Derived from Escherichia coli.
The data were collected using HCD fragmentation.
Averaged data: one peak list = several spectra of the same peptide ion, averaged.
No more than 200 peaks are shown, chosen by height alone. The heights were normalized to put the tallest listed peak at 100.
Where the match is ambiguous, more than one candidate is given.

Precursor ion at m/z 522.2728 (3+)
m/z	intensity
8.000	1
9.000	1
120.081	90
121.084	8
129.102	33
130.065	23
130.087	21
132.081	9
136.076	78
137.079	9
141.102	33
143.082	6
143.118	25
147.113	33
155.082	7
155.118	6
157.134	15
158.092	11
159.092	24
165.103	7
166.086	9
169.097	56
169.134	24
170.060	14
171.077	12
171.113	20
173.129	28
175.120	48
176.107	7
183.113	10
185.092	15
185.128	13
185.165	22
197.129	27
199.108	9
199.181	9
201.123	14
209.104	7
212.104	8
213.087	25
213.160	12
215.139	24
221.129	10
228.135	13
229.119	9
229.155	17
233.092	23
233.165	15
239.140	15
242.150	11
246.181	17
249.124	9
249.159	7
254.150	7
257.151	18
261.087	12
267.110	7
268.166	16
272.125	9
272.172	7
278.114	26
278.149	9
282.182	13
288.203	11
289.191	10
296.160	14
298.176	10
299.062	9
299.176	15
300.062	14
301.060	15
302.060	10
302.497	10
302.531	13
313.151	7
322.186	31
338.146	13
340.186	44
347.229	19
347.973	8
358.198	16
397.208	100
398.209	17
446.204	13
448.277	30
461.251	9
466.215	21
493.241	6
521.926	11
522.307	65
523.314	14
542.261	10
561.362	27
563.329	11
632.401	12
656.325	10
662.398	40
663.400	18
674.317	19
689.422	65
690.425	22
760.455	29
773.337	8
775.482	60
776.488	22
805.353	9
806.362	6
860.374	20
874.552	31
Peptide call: YNPALDMAGALTTVK (confidence 99%)
Modifications: none; Chemical formula: C69H113N17O22S; Order not fixed by the main ion series: Y1-N2, P3-A4, L5-D6
Explained peaks: [(147.113, "y1"), (246.181, "y2"), (347.229, "y3"), (448.277, "y4"), (561.362, "y5"), (632.401, "y6"), (689.422, "y7"), (760.455, "y8"), (278.114, "b2"), (446.204, "b4"), (674.317, "b6"), (805.353, "b7"), (129.102, "y1-H2O"), (130.087, "y1-NH3"), (229.155, "y2-NH3"), (261.087, "b2-NH3"), (542.261, "b5-NH3"), (242.150, "internal GAL"), (282.182, "internal PAL"), (397.208, "internal PALD"), (136.076, "immonium Y"), (137.079, "immonium Y 13C"), (398.209, "internal PALD 13C"), (690.425, "y7 13C"), (806.362, "b7 13C")]